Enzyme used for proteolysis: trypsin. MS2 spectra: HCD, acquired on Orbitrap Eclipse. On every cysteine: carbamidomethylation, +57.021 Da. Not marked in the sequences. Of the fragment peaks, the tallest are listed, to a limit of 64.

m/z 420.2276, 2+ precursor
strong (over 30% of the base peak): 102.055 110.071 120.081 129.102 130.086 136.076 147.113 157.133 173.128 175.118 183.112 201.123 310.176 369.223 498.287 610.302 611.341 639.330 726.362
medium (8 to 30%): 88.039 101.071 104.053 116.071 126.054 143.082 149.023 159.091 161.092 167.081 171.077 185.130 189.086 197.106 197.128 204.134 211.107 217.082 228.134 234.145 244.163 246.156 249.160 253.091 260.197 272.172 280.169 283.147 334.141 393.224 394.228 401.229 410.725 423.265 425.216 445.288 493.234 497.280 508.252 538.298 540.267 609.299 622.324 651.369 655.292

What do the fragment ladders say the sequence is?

Neutral mass 838.441 Da (precursor m/z 420.2276, 2+).

The y series goes from the C-terminus, and its starting value is water plus a proton (19.018):
y1 147.113: +128.095 = K
y2 310.176: +163.063 = Y
y4 540.267: +230.091 = possibly E + T, or M + V (order not shown)
y5 639.330: +99.063 = V
y6 726.362: +87.032 = S
Remaining mass between the last y ion and MH+: 113.09 = L/I

Sequence with mass gaps: LSV{230.091}YK. Read L as L or I.

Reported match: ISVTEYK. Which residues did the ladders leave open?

TE weighs 230.090, for the gap of 230.091.
Calculated mass 838.444 Da; observed 838.441 Da.

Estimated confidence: probable, 95%
Peaks accounted for:
102.055 immonium E
129.102 y(1)-18
130.086 y(1)-17
136.076 immonium Y
147.113 y(1)
173.128 a(2)
183.112 b(2)-18
201.123 b(2)
310.176 y(2)
540.267 y(4)
639.330 y(5)
726.362 y(6)